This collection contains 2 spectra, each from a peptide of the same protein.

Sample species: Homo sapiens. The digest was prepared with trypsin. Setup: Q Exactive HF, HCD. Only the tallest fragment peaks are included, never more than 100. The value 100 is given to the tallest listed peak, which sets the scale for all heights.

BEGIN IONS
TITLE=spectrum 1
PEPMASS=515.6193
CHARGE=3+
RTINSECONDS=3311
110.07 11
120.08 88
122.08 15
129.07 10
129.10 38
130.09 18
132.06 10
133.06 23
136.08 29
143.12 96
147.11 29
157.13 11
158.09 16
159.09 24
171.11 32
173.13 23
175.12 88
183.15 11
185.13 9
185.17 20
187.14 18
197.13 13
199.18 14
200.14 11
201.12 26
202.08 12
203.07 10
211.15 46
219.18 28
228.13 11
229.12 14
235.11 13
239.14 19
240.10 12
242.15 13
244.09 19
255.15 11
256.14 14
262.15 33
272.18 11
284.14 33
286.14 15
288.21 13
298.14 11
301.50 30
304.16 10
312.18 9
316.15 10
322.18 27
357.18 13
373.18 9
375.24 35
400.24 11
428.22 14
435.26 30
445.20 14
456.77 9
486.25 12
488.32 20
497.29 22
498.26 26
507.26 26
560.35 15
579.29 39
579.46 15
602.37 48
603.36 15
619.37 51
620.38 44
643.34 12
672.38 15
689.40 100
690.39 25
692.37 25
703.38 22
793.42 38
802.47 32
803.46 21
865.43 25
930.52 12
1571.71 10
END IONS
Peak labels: 175.12 = y1 +R, 262.15 = y2 +S, 375.24 = y3 +I, 488.32 = y4 +L, 602.37 = y5 +N, 689.40 = y6 +S, 802.47 = y7 +I, 930.52 = y8 +Q, 171.11 = b2 +AV, 286.14 = b3 +D, 373.18 = b4 +S, 486.25 = b5 +L, 158.09 = y1-NH3, 456.77 = y8-H2O++, 143.12 = a2, 316.15 = internal DSL
What it could be:
1. AVDSLEQISNLISR	almost certain

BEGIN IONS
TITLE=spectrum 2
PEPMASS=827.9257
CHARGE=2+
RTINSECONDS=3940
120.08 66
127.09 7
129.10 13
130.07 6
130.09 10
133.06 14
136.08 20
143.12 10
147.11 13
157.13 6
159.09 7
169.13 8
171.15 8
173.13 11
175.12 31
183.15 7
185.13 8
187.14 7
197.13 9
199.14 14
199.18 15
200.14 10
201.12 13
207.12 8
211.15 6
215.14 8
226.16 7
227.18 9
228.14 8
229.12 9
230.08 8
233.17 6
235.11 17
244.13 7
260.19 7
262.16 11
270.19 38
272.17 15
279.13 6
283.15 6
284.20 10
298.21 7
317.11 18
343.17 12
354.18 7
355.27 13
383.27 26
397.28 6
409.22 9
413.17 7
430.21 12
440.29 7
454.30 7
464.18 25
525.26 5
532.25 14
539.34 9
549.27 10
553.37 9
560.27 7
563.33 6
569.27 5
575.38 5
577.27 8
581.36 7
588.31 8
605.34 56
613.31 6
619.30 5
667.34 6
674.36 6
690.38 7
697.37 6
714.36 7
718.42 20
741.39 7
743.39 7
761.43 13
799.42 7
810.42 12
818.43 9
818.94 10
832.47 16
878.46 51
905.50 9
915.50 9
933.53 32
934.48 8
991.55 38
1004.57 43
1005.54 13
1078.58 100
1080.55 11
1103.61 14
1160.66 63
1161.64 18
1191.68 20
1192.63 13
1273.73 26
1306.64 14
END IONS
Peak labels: 175.12 = y1 +R, 262.16 = y2 +S, 409.22 = y3 +F, 605.34 = y5 +PV, 718.42 = y6 +L, 878.46 = y7 +C(cam), 991.55 = y8 +L, 1078.58 = y9 +S, 1191.68 = y10 +L, 235.11 = b2 +FS, 464.18 = b4 +ND, 577.27 = b5 +L, 588.31 = y5-NH3, 207.12 = a2, 549.27 = a5, 317.11 = internal SND, 343.17 = internal NDL, 120.08 = F immonium
What it could be:
1. FSNDLSLC(cam)LPVFSR	almost certain

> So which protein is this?
Kynurenine 3-monooxygenase (KMO, O15229).

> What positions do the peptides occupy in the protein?
FSNDLSLCLPVFSR (334-347), AVDSLEQISNLISR (473-486).

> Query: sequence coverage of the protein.
28 of 486 residues; coverage 6%.